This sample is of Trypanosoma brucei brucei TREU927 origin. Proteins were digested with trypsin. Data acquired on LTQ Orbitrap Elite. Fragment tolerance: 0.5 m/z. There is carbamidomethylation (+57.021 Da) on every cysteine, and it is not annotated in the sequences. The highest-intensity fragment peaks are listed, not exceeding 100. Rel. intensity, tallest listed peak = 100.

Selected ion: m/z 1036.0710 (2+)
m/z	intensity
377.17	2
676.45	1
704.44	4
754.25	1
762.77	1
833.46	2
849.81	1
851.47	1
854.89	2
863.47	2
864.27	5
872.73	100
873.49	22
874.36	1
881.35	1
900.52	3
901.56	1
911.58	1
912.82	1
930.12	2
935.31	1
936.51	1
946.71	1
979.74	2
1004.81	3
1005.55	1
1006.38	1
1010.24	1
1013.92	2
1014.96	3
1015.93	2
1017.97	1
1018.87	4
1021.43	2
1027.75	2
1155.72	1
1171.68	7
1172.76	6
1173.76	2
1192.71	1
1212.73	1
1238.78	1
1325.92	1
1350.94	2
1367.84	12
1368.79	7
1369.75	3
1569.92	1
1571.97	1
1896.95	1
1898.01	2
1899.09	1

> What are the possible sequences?
VLDGYRPVPQLSTLGNSVR (very high, 99%)

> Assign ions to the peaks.
y_16++ (872.73) | y_13+ (1367.84) | y_11+ (1171.68) | y_13+ isotope (1368.79) | y_11+ isotope (1172.76) | b_6+ (704.44) | b_8+ (900.52) | y_8+ (833.46) | b_9-H2O+ (979.74) | b_8+ isotope (901.56)

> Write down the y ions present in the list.
y8, y11, y13 and y16.

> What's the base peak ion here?
That peak, m/z 872.73, is y_16++: the last 16 residues (GYRPVPQLSTLGNSVR), charge 2+.